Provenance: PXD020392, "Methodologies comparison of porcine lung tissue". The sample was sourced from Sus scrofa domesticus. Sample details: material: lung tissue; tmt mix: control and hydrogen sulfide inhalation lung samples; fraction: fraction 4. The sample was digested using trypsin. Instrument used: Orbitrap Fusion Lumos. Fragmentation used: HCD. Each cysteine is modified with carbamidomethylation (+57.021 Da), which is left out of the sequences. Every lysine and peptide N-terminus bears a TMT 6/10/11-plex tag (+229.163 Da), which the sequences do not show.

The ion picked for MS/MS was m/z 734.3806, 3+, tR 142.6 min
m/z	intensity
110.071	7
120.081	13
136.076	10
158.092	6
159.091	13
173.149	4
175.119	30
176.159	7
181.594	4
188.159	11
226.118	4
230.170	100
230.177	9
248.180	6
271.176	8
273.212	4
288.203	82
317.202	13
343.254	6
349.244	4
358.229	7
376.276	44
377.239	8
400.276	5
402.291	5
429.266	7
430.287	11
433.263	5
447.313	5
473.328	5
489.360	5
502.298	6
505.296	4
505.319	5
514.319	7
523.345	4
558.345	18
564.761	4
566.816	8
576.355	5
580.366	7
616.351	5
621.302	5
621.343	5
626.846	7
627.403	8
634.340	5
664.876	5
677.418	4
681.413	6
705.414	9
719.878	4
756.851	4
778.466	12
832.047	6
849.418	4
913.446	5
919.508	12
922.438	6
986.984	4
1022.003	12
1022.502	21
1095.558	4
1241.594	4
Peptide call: FQEEGEGQIWGLAEK and a sodium ion in place of a proton (+21.982 Da), position not fixed by the fragments
Probability correct: 0.90
Neutral mass: 2200.120 Da
Peak annotations: 120.081 immonium F; 159.091 immonium W; 230.170 whole tag; 349.244 a1; 376.276 y1; 377.239 b1; 505.296 b2; 505.319 y2; 558.345 y3-H2O; 576.355 y3; 634.340 b3; 719.878 y11++